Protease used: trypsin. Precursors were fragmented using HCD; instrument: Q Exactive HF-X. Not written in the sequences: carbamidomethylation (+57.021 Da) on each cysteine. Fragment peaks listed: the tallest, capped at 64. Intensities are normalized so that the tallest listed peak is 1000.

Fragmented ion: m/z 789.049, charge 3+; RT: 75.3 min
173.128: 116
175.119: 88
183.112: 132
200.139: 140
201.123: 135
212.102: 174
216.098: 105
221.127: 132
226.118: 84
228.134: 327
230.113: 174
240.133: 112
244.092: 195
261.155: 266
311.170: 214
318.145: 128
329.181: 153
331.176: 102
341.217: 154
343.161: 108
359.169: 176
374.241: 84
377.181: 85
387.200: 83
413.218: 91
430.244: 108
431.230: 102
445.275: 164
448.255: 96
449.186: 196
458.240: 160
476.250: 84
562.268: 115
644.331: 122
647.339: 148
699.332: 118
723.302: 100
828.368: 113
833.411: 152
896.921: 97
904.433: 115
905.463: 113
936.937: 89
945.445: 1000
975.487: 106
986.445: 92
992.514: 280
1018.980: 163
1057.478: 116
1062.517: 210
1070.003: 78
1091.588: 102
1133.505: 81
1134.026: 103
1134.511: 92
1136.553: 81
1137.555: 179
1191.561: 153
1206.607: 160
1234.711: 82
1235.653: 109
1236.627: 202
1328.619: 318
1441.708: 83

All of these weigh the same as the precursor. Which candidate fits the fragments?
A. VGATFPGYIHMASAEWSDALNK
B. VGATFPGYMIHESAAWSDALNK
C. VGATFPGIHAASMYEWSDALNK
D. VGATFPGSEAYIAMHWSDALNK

B, which is VGATFPGYMIHESAAWSDALNK. Compare the matched b and y ions: 12 for A, 16 for B, 11 for C and 11 for D.

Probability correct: 0.99
Annotation: [(200.139, "a3+"), (212.102, "internal GAT-H2O"), (228.134, "b3+"), (230.113, "internal GAT"), (261.155, "y2+"), (311.170, "b4-H2O+"), (318.145, "internal PGY"), (329.181, "b4+"), (374.241, "y3+"), (377.181, "internal GATF"), (445.275, "y4+"), (448.255, "a5+"), (449.186, "internal PGYM"), (458.240, "b5-H2O+"), (476.250, "b5+"), (562.268, "internal PGYMI"), (647.339, "y6+"), (833.411, "y7+"), (896.921, "y16++"), (936.937, "y17-NH3++"), (945.445, "y17++"), (975.487, "y9+"), (1018.980, "y18++"), (1062.517, "y10+"), (1191.561, "y11+"), (1328.619, "y12+"), (1441.708, "y13+")]